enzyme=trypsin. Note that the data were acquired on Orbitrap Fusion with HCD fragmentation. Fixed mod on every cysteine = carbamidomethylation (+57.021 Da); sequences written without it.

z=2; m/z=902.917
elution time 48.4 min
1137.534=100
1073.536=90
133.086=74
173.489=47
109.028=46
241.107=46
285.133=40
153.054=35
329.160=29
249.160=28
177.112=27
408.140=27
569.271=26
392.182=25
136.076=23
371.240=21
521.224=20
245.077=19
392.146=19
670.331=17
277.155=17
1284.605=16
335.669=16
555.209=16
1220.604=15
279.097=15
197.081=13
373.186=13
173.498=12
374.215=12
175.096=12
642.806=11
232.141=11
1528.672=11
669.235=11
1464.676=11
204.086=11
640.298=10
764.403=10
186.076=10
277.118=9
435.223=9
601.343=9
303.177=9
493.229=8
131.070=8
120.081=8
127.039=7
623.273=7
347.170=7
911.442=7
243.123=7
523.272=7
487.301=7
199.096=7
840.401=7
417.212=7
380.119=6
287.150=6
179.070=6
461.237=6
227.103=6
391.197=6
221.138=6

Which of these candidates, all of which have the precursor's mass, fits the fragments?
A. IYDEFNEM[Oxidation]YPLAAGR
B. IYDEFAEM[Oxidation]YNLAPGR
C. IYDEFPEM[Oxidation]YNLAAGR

Best fit: C
Ion matches (b and y): 12 for A, 9 for B and 15 for C.

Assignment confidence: very strong, 99%
Explained peaks: y10 (1137.534); y10-CH4SO (1073.536); a2 (249.160); internal YDE (408.140); y10²⁺ (569.271); b3 (392.182); immonium Y (136.076); b4 (521.224); internal DEF (392.146); b2 (277.155); y11 (1284.605); internal YDEF (555.209); y11-CH4SO (1220.604); y4 (374.215); y11²⁺ (642.806); y2 (232.141); y13 (1528.672); y13-CH4SO (1464.676); y7 (764.403); y6 (601.343); y3 (303.177); a4 (493.229); immonium F (120.081); y8 (911.442); y5 (487.301); internal YNL (391.197)